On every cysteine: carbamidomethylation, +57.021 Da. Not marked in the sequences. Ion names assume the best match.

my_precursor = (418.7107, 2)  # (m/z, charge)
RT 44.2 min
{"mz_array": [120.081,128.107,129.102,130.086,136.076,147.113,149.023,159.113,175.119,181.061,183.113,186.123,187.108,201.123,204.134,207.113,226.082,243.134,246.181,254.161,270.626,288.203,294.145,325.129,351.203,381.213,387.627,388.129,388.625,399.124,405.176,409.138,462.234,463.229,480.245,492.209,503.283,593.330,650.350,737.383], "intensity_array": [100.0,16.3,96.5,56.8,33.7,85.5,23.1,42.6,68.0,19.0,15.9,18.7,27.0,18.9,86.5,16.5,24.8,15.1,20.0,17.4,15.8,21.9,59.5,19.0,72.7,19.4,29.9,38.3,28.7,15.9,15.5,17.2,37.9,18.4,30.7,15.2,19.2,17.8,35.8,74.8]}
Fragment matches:
  120.08 immonium F
  129.10 y1-H2O
  130.09 y1-NH3
  147.11 y1
  186.12 y2-H2O
  187.11 y2-NH3
  204.13 y2
  226.08 b2-H2O
  351.20 y3
  462.23 y4-H2O
  480.25 y4
  593.33 y5
Top hit: ENLEFGK
ID confidence: high
Also possible: none in contention
Modified residues: none; Molecular formula: C37H57N9O13; Monoisotopic mass: 835.4076 Da; Mass error: -0.9 ppm; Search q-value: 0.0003; Protein match: Receptor-type tyrosine-protein kinase FLT3 (FLT3, P36888); Protein's organism: Homo sapiens; Observed mass: 835.407 Da; Residues the ladder does not order: E1-N2

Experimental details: The sample was prepared from Homo sapiens. Digestion of the proteins employed trypsin. Tandem mass spectra were obtained on Q Exactive HF by means of HCD fragmentation.